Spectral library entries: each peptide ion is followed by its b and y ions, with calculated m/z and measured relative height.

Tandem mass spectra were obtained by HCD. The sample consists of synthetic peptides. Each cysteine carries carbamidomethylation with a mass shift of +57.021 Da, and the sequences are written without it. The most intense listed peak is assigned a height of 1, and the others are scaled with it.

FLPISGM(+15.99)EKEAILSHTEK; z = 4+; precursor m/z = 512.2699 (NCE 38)
147.113 → 0.490 = y1
257.635 → 0.060 = y4²⁺
261.160 → 0.430 = b2
276.155 → 0.200 = y2
301.151 → 0.090 = y5²⁺
357.693 → 0.130 = y6²⁺
377.203 → 0.690 = y3
514.262 → 0.600 = y4
525.928 → 0.040 = y14³⁺
578.322 → 0.060 = y10²⁺
601.294 → 1.000 = y5
642.843 → 0.040 = y11²⁺
714.378 → 0.890 = y6
716.361 → 0.060 = y12²⁺
744.872 → 0.110 = y13²⁺
788.388 → 0.420 = y14²⁺
827.462 → 0.370 = y7
844.930 → 0.050 = y15²⁺
898.499 → 0.400 = y8
1027.542 → 0.380 = y9
1155.637 → 0.130 = y10

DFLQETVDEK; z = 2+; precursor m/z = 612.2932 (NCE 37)
147.113 → 0.441 = y1
263.103 → 1.000 = b2
276.155 → 0.647 = y2
376.187 → 0.265 = b3
391.182 → 0.647 = y3
490.251 → 0.206 = y4
591.298 → 0.382 = y5
720.341 → 0.471 = y6
848.400 → 0.235 = y7
961.484 → 0.235 = y8

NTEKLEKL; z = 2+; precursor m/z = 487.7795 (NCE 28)
132.102 → 0.571 = y1
216.098 → 0.679 = b2
260.197 → 0.571 = y2
345.140 → 0.179 = b3
380.234 → 0.071 = y6²⁺
389.239 → 0.214 = y3
422.232 → 0.322 = b7²⁺
430.758 → 0.679 = y7²⁺
473.235 → 0.107 = b4
502.324 → 0.357 = y4
586.320 → 0.250 = b5
630.419 → 0.500 = y5
715.362 → 0.643 = b6
759.461 → 1.000 = y6
860.509 → 0.214 = y7

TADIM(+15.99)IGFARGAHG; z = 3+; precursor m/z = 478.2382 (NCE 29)
173.092 → 0.610 = b2
213.098 → 0.180 = y2
284.135 → 0.010 = y3
288.119 → 0.330 = b3
341.157 → 0.030 = y4
358.185 → 0.020 = y7²⁺
386.696 → 0.180 = y8²⁺
401.203 → 0.020 = b4
443.238 → 0.210 = y9²⁺
497.258 → 0.040 = y5
516.756 → 0.720 = y10²⁺
548.238 → 0.020 = b5
568.295 → 0.110 = y6
573.298 → 0.340 = y11²⁺
630.811 → 1.000 = y12²⁺
666.330 → 0.260 = y13²⁺
715.363 → 0.120 = y7
772.385 → 0.680 = y8
885.469 → 0.320 = y9
1032.504 → 0.070 = y10

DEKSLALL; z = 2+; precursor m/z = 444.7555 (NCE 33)
132.102 → 1.000 = y1
245.077 → 0.060 = b2
245.186 → 0.270 = y2
322.666 → 0.010 = b6²⁺
373.172 → 0.090 = b3
460.204 → 0.080 = b4
573.288 → 0.170 = b5
644.325 → 0.700 = b6
644.434 → 0.080 = y6
757.409 → 0.150 = b7

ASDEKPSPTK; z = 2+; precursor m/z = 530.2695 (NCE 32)
147.113 → 0.670 = y1
159.076 → 0.220 = b2
274.103 → 0.100 = b3
345.213 → 0.300 = y3
393.721 → 0.120 = y7²⁺
403.146 → 0.140 = b4
451.235 → 0.280 = y8²⁺
494.751 → 0.490 = y9²⁺
529.298 → 1.000 = y5
531.241 → 0.080 = b5
657.393 → 0.220 = y6
715.326 → 0.140 = b7
786.436 → 0.140 = y7
901.463 → 0.340 = y8
913.426 → 0.180 = b9

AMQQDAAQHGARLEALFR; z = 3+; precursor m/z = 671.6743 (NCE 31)
175.119 → 0.200 = y1
203.085 → 0.160 = b2
331.143 → 0.130 = b3
506.309 → 0.080 = y4
516.801 → 0.160 = y9²⁺
585.331 → 0.160 = y10²⁺
649.360 → 0.190 = y11²⁺
684.878 → 0.280 = y12²⁺
720.397 → 0.590 = y13²⁺
777.910 → 0.830 = y14²⁺
841.940 → 1.000 = y15²⁺
905.969 → 0.580 = y16²⁺

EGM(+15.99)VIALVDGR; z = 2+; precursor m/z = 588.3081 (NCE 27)
175.119 → 0.020 = y1
232.140 → 0.150 = y2
334.107 → 0.230 = b3
347.167 → 0.170 = y3
433.175 → 0.160 = b4
446.236 → 0.240 = y4
495.276 → 0.030 = y9²⁺
546.259 → 0.080 = b5
559.320 → 0.300 = y5
617.296 → 0.050 = b6
630.357 → 1.000 = y6
730.380 → 0.030 = b7
743.441 → 0.580 = y7
842.509 → 0.250 = y8

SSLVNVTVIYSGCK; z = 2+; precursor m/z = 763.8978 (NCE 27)
147.113 → 0.040 = y1
175.071 → 0.050 = b2
288.155 → 0.350 = b3
364.165 → 0.040 = y3
387.224 → 0.170 = b4
451.197 → 0.140 = y4
501.267 → 0.070 = b5
600.335 → 0.120 = b6
614.260 → 0.300 = y5
676.866 → 0.040 = y12²⁺
701.383 → 0.050 = b7
727.344 → 0.280 = y6
826.413 → 0.220 = y7
927.460 → 1.000 = y8
1026.529 → 0.290 = y9
1140.572 → 0.840 = y10
1239.640 → 0.190 = y11